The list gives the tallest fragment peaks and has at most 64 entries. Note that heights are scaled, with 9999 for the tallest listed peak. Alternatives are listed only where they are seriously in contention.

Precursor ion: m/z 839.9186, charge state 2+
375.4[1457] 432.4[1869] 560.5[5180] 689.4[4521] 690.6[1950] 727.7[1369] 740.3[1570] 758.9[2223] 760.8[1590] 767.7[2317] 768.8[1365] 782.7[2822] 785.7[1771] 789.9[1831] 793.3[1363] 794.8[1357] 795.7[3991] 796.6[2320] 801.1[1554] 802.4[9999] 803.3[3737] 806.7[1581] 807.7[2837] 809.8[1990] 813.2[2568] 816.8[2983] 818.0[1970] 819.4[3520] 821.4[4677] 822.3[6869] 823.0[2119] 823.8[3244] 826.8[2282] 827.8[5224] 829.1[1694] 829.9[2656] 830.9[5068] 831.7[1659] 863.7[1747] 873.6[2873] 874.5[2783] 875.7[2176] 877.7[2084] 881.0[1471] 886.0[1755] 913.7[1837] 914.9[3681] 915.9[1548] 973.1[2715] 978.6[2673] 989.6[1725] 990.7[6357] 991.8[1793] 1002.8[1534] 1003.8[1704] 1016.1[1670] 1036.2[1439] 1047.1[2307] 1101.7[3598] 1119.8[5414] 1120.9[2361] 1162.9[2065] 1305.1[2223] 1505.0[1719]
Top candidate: DYLATLEALEGQAER - high, 99%
Formula: C72H115N19O27
Calculated monoisotopic mass: 1677.8210 Da
Cleavages seen: 8 of 14
Source protein: La protein 1 (SELMODRAFT_168828, D8R7Q6)
Neutral mass: 1677.823 Da
Fragment annotation: 802.4 [y7] | 990.7 [b9] | 1119.8 [b10] | 560.5 [y5] | 830.9 [precursor-H2O²⁺] | 689.4 [y6] | 803.3 [y7 M+1] | 1101.7 [b10-H2O] | 873.6 [y8] | 782.7 [y14²⁺] | 1120.9 [b10 M+1] | 877.7 [b8] | 690.6 [y6 M+1] | 991.8 [b9 M+1] | 1505.0 [b14] | 806.7 [b7] | 1002.8 [y9] | 375.4 [y3]

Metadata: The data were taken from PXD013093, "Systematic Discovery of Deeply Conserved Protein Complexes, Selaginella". Sample source (organism): Selaginella moellendorffii. Sample details: run type: fraction series; material: green tissue; extract: native protein extract, size exclusion chromatography; fraction: SEC fraction 12. Digestion enzyme: trypsin. The instrument was Orbitrap Fusion Lumos. The fragment scans are low resolution (about ±0.5 m/z).